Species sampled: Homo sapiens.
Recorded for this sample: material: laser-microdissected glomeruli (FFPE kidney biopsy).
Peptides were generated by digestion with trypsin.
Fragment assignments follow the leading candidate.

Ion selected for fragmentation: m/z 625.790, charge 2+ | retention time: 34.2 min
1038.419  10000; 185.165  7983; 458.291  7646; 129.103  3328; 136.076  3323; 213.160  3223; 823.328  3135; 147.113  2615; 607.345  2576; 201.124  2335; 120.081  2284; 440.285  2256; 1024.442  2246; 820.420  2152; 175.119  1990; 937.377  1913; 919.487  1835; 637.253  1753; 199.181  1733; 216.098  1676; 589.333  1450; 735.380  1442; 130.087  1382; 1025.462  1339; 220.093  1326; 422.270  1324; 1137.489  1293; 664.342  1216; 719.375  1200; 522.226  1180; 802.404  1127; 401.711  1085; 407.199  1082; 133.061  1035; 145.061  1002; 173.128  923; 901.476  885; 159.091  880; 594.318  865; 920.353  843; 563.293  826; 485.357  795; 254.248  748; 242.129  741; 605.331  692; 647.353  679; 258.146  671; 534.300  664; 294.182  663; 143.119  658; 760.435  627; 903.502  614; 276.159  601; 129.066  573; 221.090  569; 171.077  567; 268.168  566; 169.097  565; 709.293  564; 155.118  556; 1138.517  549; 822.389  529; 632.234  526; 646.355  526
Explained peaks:
129.103 y1-H2O
130.087 y1-NH3
147.113 y1
159.091 immonium W
185.165 a2
213.160 b2
258.146 y2-H2O
276.159 y2
407.199 y3
522.226 y4
637.253 y5
823.328 y6
920.353 y7-NH3
937.377 y7
1038.419 y8
1137.489 y9
Match: IVTNWDDMEK, probability 99%
Chemical formula: C54H83N13O19S; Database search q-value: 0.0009; Neutral mass: 1249.565 Da; Peptide ends: one end was not made by the enzyme; Order not fixed by the main ion series: none